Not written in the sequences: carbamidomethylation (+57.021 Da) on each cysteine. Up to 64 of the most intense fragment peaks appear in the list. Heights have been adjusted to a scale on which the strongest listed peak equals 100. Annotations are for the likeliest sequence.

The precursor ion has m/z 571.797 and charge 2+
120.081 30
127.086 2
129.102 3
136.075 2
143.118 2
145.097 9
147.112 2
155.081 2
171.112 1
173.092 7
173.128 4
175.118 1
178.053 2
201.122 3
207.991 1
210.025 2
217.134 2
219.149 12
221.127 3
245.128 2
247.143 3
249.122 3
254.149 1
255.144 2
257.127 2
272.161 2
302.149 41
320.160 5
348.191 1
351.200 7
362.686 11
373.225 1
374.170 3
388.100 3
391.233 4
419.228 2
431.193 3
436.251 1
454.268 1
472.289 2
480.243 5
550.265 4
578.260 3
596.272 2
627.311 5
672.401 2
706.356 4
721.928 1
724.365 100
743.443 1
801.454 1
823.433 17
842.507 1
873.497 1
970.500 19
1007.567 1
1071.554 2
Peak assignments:
mz,ion
120.08,imm F
129.10,y1-18
145.10,a2
147.11,y1
155.08,b2-18
173.09,b2
217.13,int. PF-28
219.15,int. FV-28
221.13,int. TF-28
245.13,int. PF
247.14,int. FV
249.12,int. TF
302.15,b3-18
320.16,b3
348.19,int. TFV
351.20,y3
362.69,y6^2
374.17,int. PFE
391.23,a4
419.23,b4
431.19,int. PFEG
480.24,y4
578.26,int. PFEGF
627.31,y5
706.36,y6-18
724.37,y6
823.43,y7
970.50,y8
1071.55,y9
Sequences that fit: {"ATFVPFEGFK": "near certain, 99%"}
Modifications: none | Elemental formula: C57H79N11O14 | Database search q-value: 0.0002 | Measured neutral mass: 1141.579 Da

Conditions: Proteins were digested with trypsin. Setup: LTQ Orbitrap Elite, HCD.